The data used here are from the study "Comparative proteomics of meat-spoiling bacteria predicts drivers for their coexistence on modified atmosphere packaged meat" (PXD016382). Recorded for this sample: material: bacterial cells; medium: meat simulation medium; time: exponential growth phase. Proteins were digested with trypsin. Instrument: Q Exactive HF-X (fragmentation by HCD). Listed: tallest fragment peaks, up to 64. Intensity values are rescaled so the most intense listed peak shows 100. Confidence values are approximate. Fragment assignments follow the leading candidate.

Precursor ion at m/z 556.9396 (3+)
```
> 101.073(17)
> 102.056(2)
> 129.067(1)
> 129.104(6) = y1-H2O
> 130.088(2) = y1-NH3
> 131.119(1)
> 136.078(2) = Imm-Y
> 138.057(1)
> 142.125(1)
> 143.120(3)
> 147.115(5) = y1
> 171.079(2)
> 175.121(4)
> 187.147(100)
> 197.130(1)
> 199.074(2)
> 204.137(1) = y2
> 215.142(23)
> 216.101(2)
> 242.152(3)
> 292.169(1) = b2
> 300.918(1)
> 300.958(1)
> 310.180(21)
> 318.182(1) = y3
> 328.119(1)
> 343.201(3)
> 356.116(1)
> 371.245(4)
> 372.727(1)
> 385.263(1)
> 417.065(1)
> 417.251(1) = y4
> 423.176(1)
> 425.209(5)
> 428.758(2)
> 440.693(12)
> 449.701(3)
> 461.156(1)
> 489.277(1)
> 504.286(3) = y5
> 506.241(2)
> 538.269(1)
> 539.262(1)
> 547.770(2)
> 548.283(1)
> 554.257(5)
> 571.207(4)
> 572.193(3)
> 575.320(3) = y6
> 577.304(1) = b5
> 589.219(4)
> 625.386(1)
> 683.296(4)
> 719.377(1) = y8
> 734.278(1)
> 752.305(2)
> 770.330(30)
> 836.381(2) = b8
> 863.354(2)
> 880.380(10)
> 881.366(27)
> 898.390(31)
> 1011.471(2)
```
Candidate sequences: {"KYDGLSGDNGSASVNGK": 0.90}
Molecular formula: C68H109N21O28
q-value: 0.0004
Measured neutral mass: 1667.797 Da
Likely co-fragmented peptide: TLQSEEDYK/2 at m/z 556.77, with 215.142 = b2, 310.180 = y2, 343.201 = b3, 425.209 = y3, 683.296 = y5, 770.330 = y6, 898.390 = y7, 1011.471 = y8